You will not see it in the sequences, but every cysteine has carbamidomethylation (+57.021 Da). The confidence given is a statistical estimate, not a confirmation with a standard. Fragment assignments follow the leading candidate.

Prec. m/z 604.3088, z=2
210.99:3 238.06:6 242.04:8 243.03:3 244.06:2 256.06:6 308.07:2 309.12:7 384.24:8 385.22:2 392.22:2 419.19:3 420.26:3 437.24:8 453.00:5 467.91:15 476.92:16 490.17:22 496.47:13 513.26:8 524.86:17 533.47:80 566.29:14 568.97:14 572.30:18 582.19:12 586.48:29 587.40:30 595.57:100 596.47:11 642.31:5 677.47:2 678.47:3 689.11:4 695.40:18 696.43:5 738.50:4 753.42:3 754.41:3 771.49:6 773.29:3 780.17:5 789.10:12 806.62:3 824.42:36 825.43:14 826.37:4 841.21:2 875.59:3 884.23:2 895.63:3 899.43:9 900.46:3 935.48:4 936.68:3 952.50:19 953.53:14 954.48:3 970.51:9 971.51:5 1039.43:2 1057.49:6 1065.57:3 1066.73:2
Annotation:
595.57 precursor-H2O^2
533.47 y9^2
824.42 y7
952.50 y8
695.40 y6
476.92 y8^2
467.91 y8-H2O^2
566.29 y5
825.43 y7 M+1
568.97 y10^2
953.53 y8 M+1
899.43 b8
970.51 b9
437.24 y4
384.24 b4
513.26 b5
309.12 y3
1057.49 b10
771.49 b7
256.06 b3
696.43 y6 M+1
971.51 b9 M+1
642.31 b6
935.48 y8-NH3
1065.57 y9
754.41 b7-NH3
420.26 y4-NH3
419.19 y4-H2O
753.42 b7-H2O
900.46 b8 M+1
1039.43 b10-H2O
385.22 b4 M+1
1066.73 y9 M+1
Leading candidate: AALQEEEQASK[Label:2H(4)] (prob. 99%)
Elemental formula: C49H78[2H]4N14O21
Calculated mass: 1206.6030 Da
Mass error: +0.0 ppm
Protein: Kinesin-like protein KIF2A (KIF2A, O00139)
Organism: Homo sapiens
Order not fixed by the main ion series: none

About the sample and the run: The sample was prepared from Homo sapiens. Sample conditions: strain: Flp-In T-REx 293; material: cells; time: 3 h induction. The digesting enzyme was trypsin. For these measurements the instrument was LTQ Orbitrap Elite. Fragment m/z values are accurate only to about 0.5.